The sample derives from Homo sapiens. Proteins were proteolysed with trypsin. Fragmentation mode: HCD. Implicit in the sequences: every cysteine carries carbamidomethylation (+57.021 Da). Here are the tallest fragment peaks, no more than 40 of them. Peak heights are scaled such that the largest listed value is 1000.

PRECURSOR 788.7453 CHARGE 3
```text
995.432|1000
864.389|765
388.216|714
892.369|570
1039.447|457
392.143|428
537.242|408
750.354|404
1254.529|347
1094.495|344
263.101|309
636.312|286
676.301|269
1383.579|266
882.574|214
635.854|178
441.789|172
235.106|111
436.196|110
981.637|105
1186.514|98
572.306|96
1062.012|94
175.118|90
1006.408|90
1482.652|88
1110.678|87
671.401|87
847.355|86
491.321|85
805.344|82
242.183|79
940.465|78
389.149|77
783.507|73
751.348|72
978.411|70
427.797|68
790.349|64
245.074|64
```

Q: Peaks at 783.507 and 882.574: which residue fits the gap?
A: Between the peaks lies a gap of 99.067, matching valine (V), for which the residue mass is 99.068.

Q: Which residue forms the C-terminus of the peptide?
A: R = arginine.

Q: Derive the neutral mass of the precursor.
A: The calculation (m/z − 1.00728) × 3 returns 2363.214 Da.

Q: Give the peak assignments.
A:
175.12 y1+
436.20 y3+
537.24 y4+
636.31 y5+
750.35 y6+
864.39 y7+
995.43 y8+
1094.50 y9+
1254.53 y10+
1383.58 y11+
1482.65 y12+
940.47 y16++
1062.01 y18++
242.18 b2+
783.51 b7+
882.57 b8+
441.79 b8++
981.64 b9+
491.32 b9++
1110.68 b10+
635.85 b11++
847.36 y7-NH3+
978.41 y8-NH3+
389.15 internal VEC

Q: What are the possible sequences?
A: KLKDGKLVVECVMNNVTCTR - 99%

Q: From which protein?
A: Fatty acid-binding protein 5 (FABP5, Q01469), residues 110 to 129.

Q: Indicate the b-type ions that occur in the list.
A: b2, b7, b8, b9, b10 and b11.

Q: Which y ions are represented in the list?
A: y1, y3, y4, y5, y6, y7, y8, y9, y10, y11, y12, y16 and y18.

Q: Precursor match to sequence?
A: A theoretical m/z of 788.7447 puts the error at +0.7 ppm.